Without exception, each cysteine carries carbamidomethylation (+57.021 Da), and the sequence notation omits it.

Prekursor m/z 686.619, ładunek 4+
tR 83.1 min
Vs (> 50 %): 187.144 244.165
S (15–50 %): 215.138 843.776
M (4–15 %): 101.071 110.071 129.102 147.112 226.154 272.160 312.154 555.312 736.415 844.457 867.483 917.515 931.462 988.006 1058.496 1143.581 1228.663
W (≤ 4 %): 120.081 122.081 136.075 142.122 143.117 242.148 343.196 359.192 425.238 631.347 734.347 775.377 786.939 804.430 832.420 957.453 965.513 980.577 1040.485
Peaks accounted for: y1 +K = 147.112, y2 +P = 244.165, y3 +D = 359.192, y5 +PV = 555.312, y8 +AQL = 867.483, y9 +L = 980.577, y12 2+ +GSH = 631.347, y14 2+ +PL = 736.415, y15 2+ +T = 786.939, y18 2+ +EDL = 965.513, y24 3+ = 843.776, b2 +TI = 215.138, b3 +G = 272.160, b4 +A = 343.196, b10 = 1058.496, y1-H2O = 129.102, y2-H2O = 226.154, b10-H2O = 1040.485, a2 = 187.144, internal QL = 242.148, internal PVD = 312.154, internal LPVD = 425.238, immonium Q = 101.071, immonium H = 110.071
Match: TIGALDDKEDLTPLGSHLAQLPVDPK
ID confidence: secure
Modified residues: none
Elemental formula: C121H199N31O41
Explained intensity: 82%
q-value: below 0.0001

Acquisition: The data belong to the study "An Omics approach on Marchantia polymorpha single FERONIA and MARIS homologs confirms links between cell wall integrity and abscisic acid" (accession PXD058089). Organism of origin: Marchantia polymorpha. Protease: trypsin. Fragmentation: HCD; instrument: Q Exactive Plus.